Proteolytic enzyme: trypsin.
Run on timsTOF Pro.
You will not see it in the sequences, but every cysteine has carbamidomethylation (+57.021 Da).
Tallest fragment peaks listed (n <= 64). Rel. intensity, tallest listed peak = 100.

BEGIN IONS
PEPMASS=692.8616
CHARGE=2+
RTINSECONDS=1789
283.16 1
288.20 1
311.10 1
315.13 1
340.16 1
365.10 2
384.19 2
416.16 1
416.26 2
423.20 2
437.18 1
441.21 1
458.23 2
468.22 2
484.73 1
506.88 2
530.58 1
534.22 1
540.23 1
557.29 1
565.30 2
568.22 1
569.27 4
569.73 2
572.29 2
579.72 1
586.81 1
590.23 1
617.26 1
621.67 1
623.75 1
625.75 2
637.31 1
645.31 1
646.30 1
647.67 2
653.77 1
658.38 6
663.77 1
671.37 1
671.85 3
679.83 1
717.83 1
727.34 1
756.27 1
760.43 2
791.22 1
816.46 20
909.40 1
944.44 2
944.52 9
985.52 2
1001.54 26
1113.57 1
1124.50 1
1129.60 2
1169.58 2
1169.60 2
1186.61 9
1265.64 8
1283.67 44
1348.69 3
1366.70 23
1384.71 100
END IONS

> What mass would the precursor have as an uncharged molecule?
1383.709 Da, calculated as (m/z − 1.00728) × 2.

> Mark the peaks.
m/z 416.26: y3 +QLR
m/z 658.38: y5 +LE
m/z 816.46: y7 +GT
m/z 944.52: y8 +Q
m/z 1001.54: y9 +G
m/z 1129.60: y10 +Q
m/z 565.30: y10^2
m/z 1186.61: y11 +G
m/z 1283.67: y12 +P
m/z 384.19: b4
m/z 441.21: b5 +G
m/z 569.27: b6 +Q
m/z 727.34: b8 +GT
m/z 1169.60: y11-17
m/z 1265.64: y12-18
m/z 423.20: b5-18
m/z 1384.71: prec
m/z 468.22: int. PGQGQ

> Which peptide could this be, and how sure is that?
1) TPGQGQGTLEQLR (prob. 0.99)

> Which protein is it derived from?
Non-muscle caldesmon isoform X1 (LOC106593528, A0ABM3E0Q2, Salmo salar), residues 378 to 390 (other genes whose proteins hold it: 1).

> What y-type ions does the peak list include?
y3, y5, y7, y8, y9, y10, y11 and y12.